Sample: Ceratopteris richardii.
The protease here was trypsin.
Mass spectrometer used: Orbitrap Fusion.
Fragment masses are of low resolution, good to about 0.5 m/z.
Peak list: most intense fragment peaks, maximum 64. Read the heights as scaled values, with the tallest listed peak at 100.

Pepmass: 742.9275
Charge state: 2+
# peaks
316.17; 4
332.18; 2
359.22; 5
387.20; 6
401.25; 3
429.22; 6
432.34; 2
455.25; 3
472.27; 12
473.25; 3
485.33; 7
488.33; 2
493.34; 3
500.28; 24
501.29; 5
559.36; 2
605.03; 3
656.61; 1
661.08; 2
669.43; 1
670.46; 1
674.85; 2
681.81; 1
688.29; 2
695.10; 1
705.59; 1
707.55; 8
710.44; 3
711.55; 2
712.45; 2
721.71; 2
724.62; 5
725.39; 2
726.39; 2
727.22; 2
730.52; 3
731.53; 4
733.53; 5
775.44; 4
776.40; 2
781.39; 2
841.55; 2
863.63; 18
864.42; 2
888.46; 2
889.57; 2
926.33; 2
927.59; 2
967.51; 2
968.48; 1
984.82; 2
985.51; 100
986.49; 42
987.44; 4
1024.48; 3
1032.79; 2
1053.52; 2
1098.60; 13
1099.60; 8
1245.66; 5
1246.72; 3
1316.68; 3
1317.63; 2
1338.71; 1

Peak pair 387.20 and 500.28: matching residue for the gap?
A residue mass of 113.08, that of leucine or isoleucine (L/I), matches the observed gap of 113.08.

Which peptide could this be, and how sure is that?
APAFLPISEASILR
Estimated confidence: 0.99

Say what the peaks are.
359.22 a4, 387.20 b4, 401.25 y3, 472.27 a5, 488.33 y4, 493.34 y9²⁺, 500.28 b5, 501.29 b5+i, 559.36 y5, 688.29 y6, 707.55 y13²⁺, 710.44 b7, 775.44 y7, 776.40 y7+i, 985.51 y9, 986.49 y9+i, 1098.60 y10, 1099.60 y10+i, 1245.66 y11, 1246.72 y11+i, 1316.68 y12, 1317.63 y12+i

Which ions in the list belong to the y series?
y3, y4, y5, y6, y7, y9, y10, y11, y12 and y13.

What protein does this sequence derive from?
S1 motif domain-containing protein (KP509_32G044800, A0A8T2QUX6), residues 125 to 138.

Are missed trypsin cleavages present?
The peptide contains none.